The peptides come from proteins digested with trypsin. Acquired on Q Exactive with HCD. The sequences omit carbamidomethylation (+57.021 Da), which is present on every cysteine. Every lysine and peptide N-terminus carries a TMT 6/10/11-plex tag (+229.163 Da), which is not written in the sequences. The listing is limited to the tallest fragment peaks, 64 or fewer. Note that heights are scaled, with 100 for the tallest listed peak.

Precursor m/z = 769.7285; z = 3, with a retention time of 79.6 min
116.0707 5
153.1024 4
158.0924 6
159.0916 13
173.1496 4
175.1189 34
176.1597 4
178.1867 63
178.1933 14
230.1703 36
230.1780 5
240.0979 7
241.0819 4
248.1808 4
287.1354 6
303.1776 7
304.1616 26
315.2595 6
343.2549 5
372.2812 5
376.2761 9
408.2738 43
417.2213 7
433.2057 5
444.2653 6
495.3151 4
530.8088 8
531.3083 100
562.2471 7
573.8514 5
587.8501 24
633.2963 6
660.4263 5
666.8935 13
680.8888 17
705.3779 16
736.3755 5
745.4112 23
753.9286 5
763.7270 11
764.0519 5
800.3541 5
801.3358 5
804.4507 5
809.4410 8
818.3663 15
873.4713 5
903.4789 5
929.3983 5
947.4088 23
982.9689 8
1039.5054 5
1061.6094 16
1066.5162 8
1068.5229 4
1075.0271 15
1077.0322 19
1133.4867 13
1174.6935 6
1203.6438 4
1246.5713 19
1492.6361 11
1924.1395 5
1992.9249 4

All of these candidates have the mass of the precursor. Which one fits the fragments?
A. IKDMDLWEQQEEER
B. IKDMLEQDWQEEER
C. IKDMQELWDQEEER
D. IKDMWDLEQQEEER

Answer A: IKDMDLWEQQEEER.

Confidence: confident
Peaks accounted for: 158.0924 [y1-NH3+], 159.0916 [W immonium], 175.1189 [y1+], 230.1703 [intact tag], 287.1354 [y2-NH3+], 304.1616 [y2+], 315.2595 [a1+], 343.2549 [b1+], 408.2738 [b3++], 433.2057 [y3+], 531.3083 [b5++], 562.2471 [y4+], 587.8501 [b6++], 680.8888 [b7++], 745.4112 [b8++], 763.7270 [precursor-H2O+++], 764.0519 [precursor-NH3+++], 800.3541 [y6-H2O+], 801.3358 [y6-NH3+], 809.4410 [b9++], 818.3663 [y6+], 873.4713 [b10++], 929.3983 [y7-H2O+], 947.4088 [y7+], 982.9689 [y13++], 1061.6094 [b5+], 1133.4867 [y8+], 1174.6935 [b6+], 1246.5713 [y9+], 1492.6361 [y11+]